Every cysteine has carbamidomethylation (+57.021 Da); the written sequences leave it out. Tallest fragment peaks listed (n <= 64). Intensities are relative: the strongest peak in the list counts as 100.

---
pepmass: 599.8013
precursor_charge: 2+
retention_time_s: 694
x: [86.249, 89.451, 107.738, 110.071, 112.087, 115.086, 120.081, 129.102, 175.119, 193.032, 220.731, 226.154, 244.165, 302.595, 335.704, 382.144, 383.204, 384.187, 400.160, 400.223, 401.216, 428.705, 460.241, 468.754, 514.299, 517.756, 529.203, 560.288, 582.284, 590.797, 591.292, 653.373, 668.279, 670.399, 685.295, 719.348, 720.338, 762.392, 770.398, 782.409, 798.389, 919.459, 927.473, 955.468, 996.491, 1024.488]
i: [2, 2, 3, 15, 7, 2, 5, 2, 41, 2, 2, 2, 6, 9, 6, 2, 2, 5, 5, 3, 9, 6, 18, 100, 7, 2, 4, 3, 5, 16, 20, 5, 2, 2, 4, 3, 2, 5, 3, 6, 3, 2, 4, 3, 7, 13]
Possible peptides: {"FDHERIPER": 0.99}
Modified residues: none
Intensity explained: 83%
Order taken from the database: F1-D2, P7-E8
Ions assigned: 175.119 = y1, 401.216 = y3, 514.299 = y4, 670.399 = y5, 335.704 = y5^2, 400.223 = y6^2, 468.754 = y7^2, 400.160 = b3, 529.203 = b4, 685.295 = b5, 798.389 = b6, 1024.488 = b8, 383.204 = y3-H2O, 384.187 = y3-NH3, 653.373 = y5-NH3, 782.409 = y6-NH3, 919.459 = y7-NH3, 460.241 = y7-NH3^2, 517.756 = y8-NH3^2, 382.144 = b3-H2O, 668.279 = b5-NH3, 770.398 = a6, 996.491 = a8, 590.797 = precursor-H2O^2, 591.292 = precursor-NH3^2, 110.071 = imm. H, 112.087 = imm. R-NH3, 120.081 = imm. F

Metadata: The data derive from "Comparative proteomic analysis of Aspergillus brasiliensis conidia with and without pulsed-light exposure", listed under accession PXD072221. Origin (species): Aspergillus brasiliensis CBS 101740. Shotgun proteomics compared Aspergillus brasiliensis conidia exposed to a high-fluence pulsed-light treatment (xenon lamp) with untreated conidia, to assess molecular alterations such as oxidative damage. Four biological replicates per condition, label-free. Sample details: strain: CBS 101740; material: conidia; treatment: untreated control; dose: 0 J/cm2. Protease for the digest: trypsin. MS instrument: Q Exactive HF.